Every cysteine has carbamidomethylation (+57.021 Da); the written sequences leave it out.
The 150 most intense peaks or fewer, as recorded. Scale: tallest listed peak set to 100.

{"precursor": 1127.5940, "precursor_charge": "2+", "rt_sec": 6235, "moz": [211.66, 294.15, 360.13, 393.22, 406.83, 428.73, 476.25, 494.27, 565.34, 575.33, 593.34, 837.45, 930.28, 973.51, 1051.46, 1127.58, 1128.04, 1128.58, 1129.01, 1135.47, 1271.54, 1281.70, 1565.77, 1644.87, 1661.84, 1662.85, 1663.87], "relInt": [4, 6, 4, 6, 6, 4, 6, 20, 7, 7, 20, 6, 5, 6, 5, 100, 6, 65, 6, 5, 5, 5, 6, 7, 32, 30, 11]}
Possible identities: {"VTVHGVPGPEPFTVFTINGGTK": 0.60}
Neutral mass: 2253.173 Da
Peaks accounted for: {"294.15": "VHG internal", "393.22": "VHGV internal", "476.25": "y5+", "494.27": "b5+", "575.33": "b6-H2O+", "593.34": "b6+", "837.45": "y8+", "973.51": "b10+", "1281.70": "y12+", "1661.84": "y16+", "1662.85": "y16+ 13C", "1663.87": "y16+ 13C2"}

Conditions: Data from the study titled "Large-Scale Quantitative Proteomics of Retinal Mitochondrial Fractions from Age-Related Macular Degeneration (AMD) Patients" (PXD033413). Sample organism: Homo sapiens. Sample details: material: retinal pigment epithelium, organelle-enriched fraction; clinical group: early AMD (Minnesota Grading System stage 2). Cleaved with trypsin. Acquisition was done on Orbitrap Fusion Lumos.